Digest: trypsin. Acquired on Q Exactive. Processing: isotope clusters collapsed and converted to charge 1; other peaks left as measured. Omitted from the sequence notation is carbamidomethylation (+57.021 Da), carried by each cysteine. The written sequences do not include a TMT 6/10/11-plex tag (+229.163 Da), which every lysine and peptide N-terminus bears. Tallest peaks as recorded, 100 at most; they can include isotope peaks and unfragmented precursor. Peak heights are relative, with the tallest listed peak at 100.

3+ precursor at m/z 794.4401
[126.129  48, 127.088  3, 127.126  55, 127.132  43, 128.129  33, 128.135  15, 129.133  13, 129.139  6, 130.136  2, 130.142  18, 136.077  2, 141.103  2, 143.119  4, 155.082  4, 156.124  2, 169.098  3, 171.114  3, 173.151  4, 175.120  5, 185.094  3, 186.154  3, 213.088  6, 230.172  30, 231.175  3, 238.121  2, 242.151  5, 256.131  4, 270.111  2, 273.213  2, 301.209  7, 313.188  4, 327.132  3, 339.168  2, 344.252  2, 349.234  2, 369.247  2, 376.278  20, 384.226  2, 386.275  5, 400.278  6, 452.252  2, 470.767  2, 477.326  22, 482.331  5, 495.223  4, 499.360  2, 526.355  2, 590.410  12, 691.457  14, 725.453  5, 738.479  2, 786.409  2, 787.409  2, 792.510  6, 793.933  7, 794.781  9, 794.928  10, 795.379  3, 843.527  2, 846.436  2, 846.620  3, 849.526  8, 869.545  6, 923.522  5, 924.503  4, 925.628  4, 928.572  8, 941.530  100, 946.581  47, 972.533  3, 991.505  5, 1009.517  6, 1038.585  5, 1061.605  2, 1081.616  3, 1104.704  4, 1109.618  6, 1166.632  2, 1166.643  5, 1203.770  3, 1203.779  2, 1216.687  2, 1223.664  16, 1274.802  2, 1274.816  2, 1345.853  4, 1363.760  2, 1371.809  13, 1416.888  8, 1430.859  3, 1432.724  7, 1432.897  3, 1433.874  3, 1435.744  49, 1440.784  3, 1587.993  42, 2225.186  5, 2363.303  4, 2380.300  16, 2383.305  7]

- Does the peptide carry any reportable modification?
  No modifications to list.

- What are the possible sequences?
  1. RIPETDPAGGPDPGTTLTK (confidence 99%)

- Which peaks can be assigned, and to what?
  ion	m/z
b(6)	941.530
reporter	127.126
b(12)	1435.744
reporter	126.129
y(7)	946.581
reporter	127.132
reporter	128.129
tag ion	230.172
y(2)	477.326
y(1)	376.278
reporter	130.142
b(10)	1223.664
reporter	128.135
y(4)	691.457
reporter	129.133
y(3)	590.410
y(6)	849.526
y(7)-H2O	928.572
b(8)	1109.618
y(5)	792.510
DP internal	213.088
reporter	129.139
b(6)-H2O	923.522
b(7)	1038.585
b(2)-NH3	482.331
b(4)	725.453
b(1)	386.275
PAGGPD internal	495.223
b(6)-NH3	924.503
GP internal	155.082
PGT internal	256.131
y(13)	1440.784
GGPD internal	327.132
PA internal	169.098
tag ion 13C	231.175
GP-CO internal	127.088
DP-CO internal	185.094
b(9)	1166.632
PA-CO internal	141.103
b(2)	499.360
PGT-H2O internal	238.121
GPD internal	270.111
reporter	130.136
y(8)	1061.605
b(14)-H2O 2+	786.409

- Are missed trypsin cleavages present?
  Uncut after R1; total 1.